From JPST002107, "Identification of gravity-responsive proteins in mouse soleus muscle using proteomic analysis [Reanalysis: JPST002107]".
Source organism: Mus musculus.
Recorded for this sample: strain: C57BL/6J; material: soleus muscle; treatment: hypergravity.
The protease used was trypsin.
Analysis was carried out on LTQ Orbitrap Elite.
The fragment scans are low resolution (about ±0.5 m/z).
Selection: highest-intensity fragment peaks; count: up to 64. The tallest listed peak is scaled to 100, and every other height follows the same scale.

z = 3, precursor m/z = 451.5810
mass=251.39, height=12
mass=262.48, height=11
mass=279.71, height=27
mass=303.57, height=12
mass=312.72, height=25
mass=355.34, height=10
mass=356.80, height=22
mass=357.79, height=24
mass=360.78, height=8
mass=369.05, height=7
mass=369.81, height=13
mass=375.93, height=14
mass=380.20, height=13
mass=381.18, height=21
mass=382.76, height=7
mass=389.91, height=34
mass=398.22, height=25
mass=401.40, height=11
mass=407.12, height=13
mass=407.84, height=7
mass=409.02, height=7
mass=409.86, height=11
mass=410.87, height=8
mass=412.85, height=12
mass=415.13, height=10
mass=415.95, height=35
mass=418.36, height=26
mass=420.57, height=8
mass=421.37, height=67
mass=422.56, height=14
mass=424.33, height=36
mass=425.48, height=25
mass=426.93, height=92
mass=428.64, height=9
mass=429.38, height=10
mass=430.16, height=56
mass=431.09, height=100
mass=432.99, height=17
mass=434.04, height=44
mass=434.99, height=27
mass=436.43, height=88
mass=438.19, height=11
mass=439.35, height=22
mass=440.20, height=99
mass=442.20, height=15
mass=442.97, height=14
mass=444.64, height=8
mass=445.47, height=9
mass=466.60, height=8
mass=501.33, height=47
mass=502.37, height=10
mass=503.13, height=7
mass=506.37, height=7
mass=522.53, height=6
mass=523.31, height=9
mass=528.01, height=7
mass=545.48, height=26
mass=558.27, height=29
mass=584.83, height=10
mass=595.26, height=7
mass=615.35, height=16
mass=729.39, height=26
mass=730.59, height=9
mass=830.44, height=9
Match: K[+57.0215]THVTNNPGTVK, unlikely, 15% / KTH[+57.0215]VTNNPGTVK, unlikely, 15% / [+57.0215]-KTHVTNNPGTVK, unlikely, 10%
Positional isomers that this scan does not fully resolve.
Annotation (best match):
426.93 b7²⁺
501.33 y5
424.33 b3
415.95 y8²⁺
389.91 y11³⁺
729.39 y7
312.72 b5²⁺
615.35 y6
369.81 b6²⁺
502.37 y5 13C
523.31 b4
830.44 y8
506.37 b4-NH3